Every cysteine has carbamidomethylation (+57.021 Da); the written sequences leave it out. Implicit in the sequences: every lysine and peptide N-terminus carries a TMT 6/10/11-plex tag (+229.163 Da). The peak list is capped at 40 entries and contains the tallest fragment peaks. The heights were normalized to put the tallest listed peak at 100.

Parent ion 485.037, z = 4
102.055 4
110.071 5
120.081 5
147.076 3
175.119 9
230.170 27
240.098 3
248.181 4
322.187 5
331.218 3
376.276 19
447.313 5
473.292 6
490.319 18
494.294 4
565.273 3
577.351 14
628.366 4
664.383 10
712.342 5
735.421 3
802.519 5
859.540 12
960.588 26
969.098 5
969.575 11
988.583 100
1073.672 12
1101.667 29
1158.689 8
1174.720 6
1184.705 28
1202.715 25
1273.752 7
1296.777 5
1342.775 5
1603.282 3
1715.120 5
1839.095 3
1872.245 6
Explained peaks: 376.276: y1 +K | 490.319: y2 +N | 577.351: y3 +S | 664.383: y4 +S | 735.421: y5 +A | 802.519: b3 +NKT | 859.540: b4 +G | 988.583: b5 +E | 1101.667: b6 +I | 1202.715: b7 +T | 1273.752: b8 +A | 473.292: y2-NH3 | 1184.705: b7-H2O | 1342.775: b9-H2O | 960.588: a5 | 1073.672: a6 | 1174.720: a7 | 102.055: Imm-E | 230.170: whole tag
Interpretation: NKTGEITASSNK (prob. 99%)
PTMs: only the fixed ones
Elemental formula: C74[13C]12H148N19[15N]3O27
Monoisotopic mass: 1936.1198 Da
Intensity explained: 77%
Backbone bonds with an ion: 9 of 11
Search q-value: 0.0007
Taxon: Homo sapiens
Residues the ladder does not order: N1-T3

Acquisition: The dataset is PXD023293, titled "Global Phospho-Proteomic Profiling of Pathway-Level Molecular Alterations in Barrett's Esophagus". Sample from Homo sapiens. Experimental condition: material: esophageal biopsy; multiplexed: Barrett's esophagus, paired adjacent normal and non-Barrett's control biopsies. Cleavage enzyme: trypsin. Mass spectrometer: Q Exactive HF-X. Multiply charged fragments may be listed at their singly charged m/z, since the data were charge-deconvoluted.